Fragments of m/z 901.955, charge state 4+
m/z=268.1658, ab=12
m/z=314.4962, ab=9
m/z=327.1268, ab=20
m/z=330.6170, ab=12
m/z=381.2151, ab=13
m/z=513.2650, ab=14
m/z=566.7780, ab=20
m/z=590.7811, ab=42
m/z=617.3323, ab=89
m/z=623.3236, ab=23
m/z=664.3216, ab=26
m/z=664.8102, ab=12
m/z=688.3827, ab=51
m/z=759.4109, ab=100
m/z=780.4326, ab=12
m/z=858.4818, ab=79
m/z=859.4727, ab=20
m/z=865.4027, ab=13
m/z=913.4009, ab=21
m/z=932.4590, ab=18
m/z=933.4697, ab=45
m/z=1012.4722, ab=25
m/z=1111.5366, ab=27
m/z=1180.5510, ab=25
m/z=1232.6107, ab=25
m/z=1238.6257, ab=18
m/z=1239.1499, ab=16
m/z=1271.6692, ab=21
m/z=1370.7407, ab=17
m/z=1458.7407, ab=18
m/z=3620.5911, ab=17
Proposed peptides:
1. IGLPEDC[Carbamidomethyl]GAVVSFLASDDAAFVVGENIVAAGGQLSR: 90%
Mods: carbamidomethylation on C7; Formula: C157H250N42O53S; Bonds covered: 10 of 35; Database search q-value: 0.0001; Protein: Dehydrogenase/reductase SDR family member 4 (TRIADDRAFT_37528, B3RV42); Residues: 218-253; Measured neutral mass: 3603.791 Da; Order taken from the database: I1-A9, S12-L14, A15-V22, G24-I27, G31-R36
Annotation: 268.1658 GLP internal | 617.3323 y6 | 688.3827 y7 | 759.4109 y8 | 858.4818 y9 | 913.4009 b9 | 1012.4722 b10 | 1111.5366 b11 | 1180.5510 b12-H2O | 1238.6257 y25-H2O(2+) | 1271.6692 y13 | 1370.7407 y14 | 1458.7407 b14

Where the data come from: Species: Trichoplax sp. H2. Experimental condition: material: whole animals. Digestion: trypsin. The fragmentation method was HCD, and the measurements were made on Q Exactive.